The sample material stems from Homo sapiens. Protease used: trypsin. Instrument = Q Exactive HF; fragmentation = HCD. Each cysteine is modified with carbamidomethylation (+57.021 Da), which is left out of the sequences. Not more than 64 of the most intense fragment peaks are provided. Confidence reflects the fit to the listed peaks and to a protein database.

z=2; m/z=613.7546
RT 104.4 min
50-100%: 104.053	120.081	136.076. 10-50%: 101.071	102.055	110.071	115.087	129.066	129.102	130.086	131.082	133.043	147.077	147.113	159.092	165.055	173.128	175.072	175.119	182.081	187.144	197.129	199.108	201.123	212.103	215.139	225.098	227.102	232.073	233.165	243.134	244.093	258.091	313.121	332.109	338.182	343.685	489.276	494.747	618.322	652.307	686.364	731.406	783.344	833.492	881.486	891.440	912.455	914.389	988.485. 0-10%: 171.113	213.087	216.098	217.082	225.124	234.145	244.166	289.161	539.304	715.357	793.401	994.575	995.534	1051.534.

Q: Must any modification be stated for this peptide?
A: No.

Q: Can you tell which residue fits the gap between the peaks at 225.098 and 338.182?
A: The spacing comes out at 113.084. That corresponds to leucine or isoleucine (L/I), residue mass 113.084.

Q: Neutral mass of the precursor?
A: Mass (neutral) 1225.495 Da, computed as (m/z − 1.00728) × 2.

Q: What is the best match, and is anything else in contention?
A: SHLANEMMMY
Conf.: 0.99

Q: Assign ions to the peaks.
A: y1 182.081, y2 313.121, b2 225.098, b3 338.182, b6 652.307, b7 783.344, b8 914.389, imm. E 102.055, imm. M 104.053, imm. H 110.071, imm. Y 136.076

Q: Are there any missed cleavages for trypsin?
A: No site was missed.

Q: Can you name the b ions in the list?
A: b2, b3, b6, b7 and b8.

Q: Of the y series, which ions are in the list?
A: y1 and y2.